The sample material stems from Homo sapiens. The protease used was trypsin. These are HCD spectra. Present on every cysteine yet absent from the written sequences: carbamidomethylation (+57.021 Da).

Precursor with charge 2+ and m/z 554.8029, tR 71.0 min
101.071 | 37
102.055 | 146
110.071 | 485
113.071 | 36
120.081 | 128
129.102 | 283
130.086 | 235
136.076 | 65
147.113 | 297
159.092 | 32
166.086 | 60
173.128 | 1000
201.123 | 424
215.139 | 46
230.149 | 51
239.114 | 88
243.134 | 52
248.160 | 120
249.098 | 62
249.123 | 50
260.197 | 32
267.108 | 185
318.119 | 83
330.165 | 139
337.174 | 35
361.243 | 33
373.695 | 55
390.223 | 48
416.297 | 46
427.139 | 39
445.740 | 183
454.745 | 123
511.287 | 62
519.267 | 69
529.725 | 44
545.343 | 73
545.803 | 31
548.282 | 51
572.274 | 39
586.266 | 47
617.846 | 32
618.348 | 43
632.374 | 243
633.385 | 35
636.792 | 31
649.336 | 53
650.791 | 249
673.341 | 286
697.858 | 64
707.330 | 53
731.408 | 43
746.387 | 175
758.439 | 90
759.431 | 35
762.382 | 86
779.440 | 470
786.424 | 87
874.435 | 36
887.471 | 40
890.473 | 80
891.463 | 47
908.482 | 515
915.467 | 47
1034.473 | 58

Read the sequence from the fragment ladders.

For precursor m/z 554.8029 and charge 2+: neutral mass 1107.591 Da.

Reading from the C-terminal end, the y series starts at water plus a proton (19.018):
y1 147.113: +128.095 = K
y2 260.197: +113.084 = L/I
y3 416.297: +156.100 = R
y4 545.343: +129.046 = E
y5 632.374: +87.031 = S
y6 779.440: +147.066 = F
y7 908.482: +129.042 = E
Subtracting the last y ion from MH+: 200.12 = a mass that would fit L/I + S, or T + V

b ions: N-terminus first, starting mass one proton (1.007):
b2 201.123: +200.116 = a mass that would fit L/I + S, or T + V
b3 330.165: +129.042 = E

Together the steps give <200.116>EFSERLK, with each open stretch written as its mass. Read L as L or I.

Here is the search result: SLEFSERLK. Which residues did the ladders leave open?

- SL: calculated 200.116, observed 200.116
Its calculated mass is 1107.592 Da, and the precursor gives 1107.591.

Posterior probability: 0.99
Peak assignments:
m/z 102.06: immonium E
m/z 120.08: immonium F
m/z 129.10: y1-H2O
m/z 130.09: y1-NH3
m/z 147.11: y1
m/z 173.13: a2
m/z 201.12: b2
m/z 215.14: internal-LE-CO
m/z 243.13: internal-LE
m/z 260.20: y2
m/z 330.17: b3
m/z 390.22: y6^2
m/z 416.30: y3
m/z 445.74: y7-H2O^2
m/z 454.75: y7^2
m/z 511.29: y8^2
m/z 545.34: y4
m/z 545.80: precursor-H2O^2
m/z 632.37: y5
m/z 779.44: y6
m/z 890.47: y7-H2O
m/z 891.46: y7-NH3
m/z 908.48: y7
Another precursor seems to contribute: ARAYGPGIEPTGNMVK (3+, m/z 554.29): b5 519.27, y5 548.28, y6 649.34, b7 673.34, y7 746.39, b8 786.42, b9 915.47